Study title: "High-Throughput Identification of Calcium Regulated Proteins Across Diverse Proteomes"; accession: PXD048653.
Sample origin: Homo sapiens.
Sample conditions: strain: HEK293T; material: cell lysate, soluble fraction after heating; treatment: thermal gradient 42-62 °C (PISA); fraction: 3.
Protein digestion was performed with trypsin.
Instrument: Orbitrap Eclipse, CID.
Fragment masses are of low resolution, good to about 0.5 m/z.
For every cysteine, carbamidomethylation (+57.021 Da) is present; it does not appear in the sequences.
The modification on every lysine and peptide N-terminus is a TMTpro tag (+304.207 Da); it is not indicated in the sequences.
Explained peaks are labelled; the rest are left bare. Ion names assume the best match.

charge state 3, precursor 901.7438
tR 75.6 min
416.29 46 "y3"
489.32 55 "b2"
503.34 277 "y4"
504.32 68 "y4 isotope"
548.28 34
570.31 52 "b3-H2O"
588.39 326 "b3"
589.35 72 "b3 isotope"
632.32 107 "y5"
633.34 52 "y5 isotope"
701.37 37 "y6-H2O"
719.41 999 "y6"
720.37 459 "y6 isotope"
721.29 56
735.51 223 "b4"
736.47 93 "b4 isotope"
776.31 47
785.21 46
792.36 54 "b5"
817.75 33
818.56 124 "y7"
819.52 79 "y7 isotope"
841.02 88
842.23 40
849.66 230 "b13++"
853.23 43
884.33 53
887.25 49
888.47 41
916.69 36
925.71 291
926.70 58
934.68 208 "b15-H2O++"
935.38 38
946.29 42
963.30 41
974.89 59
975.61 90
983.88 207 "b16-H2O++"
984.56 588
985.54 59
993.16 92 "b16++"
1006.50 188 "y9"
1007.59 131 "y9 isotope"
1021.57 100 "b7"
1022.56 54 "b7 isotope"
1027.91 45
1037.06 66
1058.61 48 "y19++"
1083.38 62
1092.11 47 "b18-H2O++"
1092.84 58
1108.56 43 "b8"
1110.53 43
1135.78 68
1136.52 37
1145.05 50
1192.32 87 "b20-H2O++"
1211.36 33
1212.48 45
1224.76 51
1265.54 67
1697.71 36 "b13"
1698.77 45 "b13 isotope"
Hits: {"PSVFGNDSDDDDETSVSESLQR": "99%"}
Modified residues: only the fixed ones
Monoisotopic mass: 2702.2116 Da
Precursor mass error: -0.7 ppm
Cleavages seen: 12 of 21
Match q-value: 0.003
Source protein: Nuclear speckle splicing regulatory protein 1 (NSRP1, Q9H0G5)
Residues: 26-47
Measured neutral mass: 2702.210 Da
Order not shown by the fragments: P1-S2, N6-D7, D9-E13, T14-S15, L20-R22